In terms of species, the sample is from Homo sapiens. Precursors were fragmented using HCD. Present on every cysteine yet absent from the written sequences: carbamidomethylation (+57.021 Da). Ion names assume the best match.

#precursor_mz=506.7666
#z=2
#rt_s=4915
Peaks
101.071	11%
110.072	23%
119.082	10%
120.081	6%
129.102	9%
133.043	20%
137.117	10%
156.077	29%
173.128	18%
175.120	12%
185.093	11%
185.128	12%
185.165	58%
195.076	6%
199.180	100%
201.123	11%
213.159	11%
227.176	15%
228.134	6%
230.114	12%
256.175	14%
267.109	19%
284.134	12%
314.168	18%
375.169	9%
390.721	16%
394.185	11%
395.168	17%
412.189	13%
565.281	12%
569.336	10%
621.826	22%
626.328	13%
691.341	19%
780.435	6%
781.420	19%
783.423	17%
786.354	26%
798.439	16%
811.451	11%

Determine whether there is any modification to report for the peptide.
No reportable modification.

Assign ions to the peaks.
{"156.077": "y_1 +H", "284.134": "y_2 +Q", "412.189": "y_3 +Q", "626.328": "y_5 +TI", "786.354": "y_6 +C", "227.176": "b_2 +LI", "267.109": "y_2-NH3", "394.185": "y_3-H2O", "395.168": "y_3-NH3", "199.180": "a_2", "375.169": "internal ICT", "101.071": "Imm-Q", "110.072": "Imm-H", "133.043": "Imm-C(cam)"}

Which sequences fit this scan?
LICTIQQH
Reliability: confident, 99%